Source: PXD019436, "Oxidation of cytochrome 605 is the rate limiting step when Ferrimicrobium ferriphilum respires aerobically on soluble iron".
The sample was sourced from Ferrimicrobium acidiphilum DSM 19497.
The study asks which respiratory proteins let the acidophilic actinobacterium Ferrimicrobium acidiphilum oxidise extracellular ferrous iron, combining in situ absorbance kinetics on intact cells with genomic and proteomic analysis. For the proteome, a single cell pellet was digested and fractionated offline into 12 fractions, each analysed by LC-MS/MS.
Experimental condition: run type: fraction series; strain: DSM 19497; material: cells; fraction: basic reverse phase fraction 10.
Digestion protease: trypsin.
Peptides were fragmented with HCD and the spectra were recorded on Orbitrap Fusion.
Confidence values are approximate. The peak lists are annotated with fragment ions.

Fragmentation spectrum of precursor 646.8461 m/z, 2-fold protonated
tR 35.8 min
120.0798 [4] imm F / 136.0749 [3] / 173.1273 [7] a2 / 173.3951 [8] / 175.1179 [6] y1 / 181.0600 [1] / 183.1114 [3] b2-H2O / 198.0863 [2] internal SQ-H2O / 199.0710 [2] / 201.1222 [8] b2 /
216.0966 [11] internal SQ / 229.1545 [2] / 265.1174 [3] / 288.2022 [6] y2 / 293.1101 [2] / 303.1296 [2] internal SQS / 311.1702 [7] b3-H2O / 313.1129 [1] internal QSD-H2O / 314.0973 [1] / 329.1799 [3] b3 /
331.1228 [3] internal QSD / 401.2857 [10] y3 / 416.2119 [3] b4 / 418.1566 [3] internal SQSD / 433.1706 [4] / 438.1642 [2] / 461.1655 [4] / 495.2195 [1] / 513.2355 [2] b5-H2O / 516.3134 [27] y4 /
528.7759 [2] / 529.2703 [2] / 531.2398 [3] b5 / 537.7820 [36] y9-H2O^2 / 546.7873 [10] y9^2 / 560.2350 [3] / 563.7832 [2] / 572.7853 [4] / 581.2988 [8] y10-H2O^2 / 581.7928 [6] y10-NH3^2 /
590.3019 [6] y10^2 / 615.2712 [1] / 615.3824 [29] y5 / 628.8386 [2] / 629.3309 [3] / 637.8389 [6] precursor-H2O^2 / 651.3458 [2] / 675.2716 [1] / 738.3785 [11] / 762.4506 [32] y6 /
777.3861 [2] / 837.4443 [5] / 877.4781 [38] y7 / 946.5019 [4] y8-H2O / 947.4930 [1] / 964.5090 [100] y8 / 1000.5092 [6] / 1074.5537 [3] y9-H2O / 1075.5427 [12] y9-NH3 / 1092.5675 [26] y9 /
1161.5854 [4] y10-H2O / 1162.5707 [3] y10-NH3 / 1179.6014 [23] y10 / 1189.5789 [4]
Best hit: LSQSDFVDIIR - 0.99
Chemical formula: C57H93N15O19; Precursor error: +0.3 ppm; Bonds covered: 10 of 10; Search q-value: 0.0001; Stretches of unproven order: none
Apparently also in the isolation window: EYYVSFTLDR (2+, m/z 646.81): 293.1101 b2, 651.3458 y5, 738.3785 y6, 837.4443 y7, 1000.5092 y8